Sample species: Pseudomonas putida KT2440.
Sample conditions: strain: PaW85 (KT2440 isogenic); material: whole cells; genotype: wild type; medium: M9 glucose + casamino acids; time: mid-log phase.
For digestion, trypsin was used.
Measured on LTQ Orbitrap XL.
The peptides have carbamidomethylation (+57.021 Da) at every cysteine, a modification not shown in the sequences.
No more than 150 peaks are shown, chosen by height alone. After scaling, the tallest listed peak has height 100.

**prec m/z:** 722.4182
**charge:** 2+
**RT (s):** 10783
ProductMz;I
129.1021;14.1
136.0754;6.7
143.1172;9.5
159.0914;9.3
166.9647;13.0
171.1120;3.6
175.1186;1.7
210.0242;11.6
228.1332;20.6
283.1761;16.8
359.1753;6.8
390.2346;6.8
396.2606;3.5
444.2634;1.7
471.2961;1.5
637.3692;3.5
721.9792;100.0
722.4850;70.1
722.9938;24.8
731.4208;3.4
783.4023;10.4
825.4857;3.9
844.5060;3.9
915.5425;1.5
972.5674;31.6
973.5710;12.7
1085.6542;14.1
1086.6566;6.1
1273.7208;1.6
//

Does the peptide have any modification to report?
Modifications to report: none.

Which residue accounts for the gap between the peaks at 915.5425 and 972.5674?
Between the peaks lies a gap of 57.0249, matching glycine (G), for which the residue mass is 57.0215.

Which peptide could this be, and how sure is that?
GLGMLGAIELVKDK (0.99)

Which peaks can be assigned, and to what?
390.2346 → y3
731.4208 → y6
844.5060 → y7
915.5425 → y8
972.5674 → y9
1085.6542 → y10
1273.7208 → y12
637.3692 → y12++
171.1120 → b2
228.1332 → b3
359.1753 → b4
129.1021 → y1-H2O
471.2961 → y4-H2O
143.1172 → a2
973.5710 → y9 isotope
1086.6566 → y10 isotope

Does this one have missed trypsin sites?
1 found, after K12.